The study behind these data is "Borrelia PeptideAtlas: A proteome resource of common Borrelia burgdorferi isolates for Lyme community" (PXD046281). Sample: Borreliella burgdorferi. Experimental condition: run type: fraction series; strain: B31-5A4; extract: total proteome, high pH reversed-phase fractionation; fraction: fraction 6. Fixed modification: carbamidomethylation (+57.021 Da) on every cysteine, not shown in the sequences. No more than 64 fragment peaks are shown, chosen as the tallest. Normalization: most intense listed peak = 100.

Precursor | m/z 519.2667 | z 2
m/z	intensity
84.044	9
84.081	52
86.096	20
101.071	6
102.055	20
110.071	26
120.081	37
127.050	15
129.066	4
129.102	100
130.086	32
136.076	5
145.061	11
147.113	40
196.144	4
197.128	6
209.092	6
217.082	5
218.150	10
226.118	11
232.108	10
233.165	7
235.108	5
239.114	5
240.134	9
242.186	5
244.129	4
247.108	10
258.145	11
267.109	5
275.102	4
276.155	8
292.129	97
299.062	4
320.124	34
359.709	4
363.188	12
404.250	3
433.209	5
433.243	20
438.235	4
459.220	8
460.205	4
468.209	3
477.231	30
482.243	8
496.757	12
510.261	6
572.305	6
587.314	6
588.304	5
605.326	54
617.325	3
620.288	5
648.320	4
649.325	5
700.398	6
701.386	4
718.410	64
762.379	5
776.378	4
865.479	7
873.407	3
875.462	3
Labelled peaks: -
Ranked matches: no peptide assigned
Neutral mass: 1036.519 Da